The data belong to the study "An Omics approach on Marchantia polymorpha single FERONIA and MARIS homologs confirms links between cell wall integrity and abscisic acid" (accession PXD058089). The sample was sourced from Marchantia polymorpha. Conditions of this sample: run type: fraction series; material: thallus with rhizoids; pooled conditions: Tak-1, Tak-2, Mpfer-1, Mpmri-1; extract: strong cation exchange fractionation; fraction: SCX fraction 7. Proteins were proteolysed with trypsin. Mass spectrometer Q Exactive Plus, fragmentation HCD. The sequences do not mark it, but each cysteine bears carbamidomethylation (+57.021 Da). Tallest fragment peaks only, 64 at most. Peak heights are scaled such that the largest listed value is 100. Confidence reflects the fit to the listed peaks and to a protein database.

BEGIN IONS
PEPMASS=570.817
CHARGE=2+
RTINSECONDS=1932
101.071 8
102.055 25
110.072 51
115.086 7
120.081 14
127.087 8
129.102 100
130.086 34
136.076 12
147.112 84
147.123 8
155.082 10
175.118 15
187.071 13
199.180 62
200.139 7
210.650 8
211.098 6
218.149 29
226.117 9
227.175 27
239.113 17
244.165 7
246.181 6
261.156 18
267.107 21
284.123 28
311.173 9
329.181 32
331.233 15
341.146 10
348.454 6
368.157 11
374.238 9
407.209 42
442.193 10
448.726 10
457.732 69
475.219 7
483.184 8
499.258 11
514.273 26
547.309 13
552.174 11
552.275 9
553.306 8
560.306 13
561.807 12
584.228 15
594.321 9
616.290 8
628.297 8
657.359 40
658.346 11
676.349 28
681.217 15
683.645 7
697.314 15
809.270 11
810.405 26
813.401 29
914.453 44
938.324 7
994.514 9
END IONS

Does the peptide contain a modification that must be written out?
No, none.

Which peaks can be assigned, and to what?
y1-H2O 129.102
y1 147.112
y8(2+) 457.732
a2 199.180
immonium H 110.072
y8 914.453
y7(2+) 407.209
y1-NH3 130.086
y2 218.149
y7 813.401
y6 676.349
b2 227.175
b7 810.405
y9(2+) 514.273
immonium E 102.055
int. HE 267.107
int. TH 239.113
y3 331.233
y5 547.309
precursor-H2O(2+) 561.807
y6-H2O 658.346
int. THE 368.157
y8-H2O(2+) 448.726
b5 594.321
b9 994.514
int. HETD 483.184
y2-H2O 200.139

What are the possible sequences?
* LLTHETDIAK (0.99)

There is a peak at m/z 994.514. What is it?
At m/z 994.514: b9, corresponding to the first 9 residues (LLTHETDIA), charge 1+.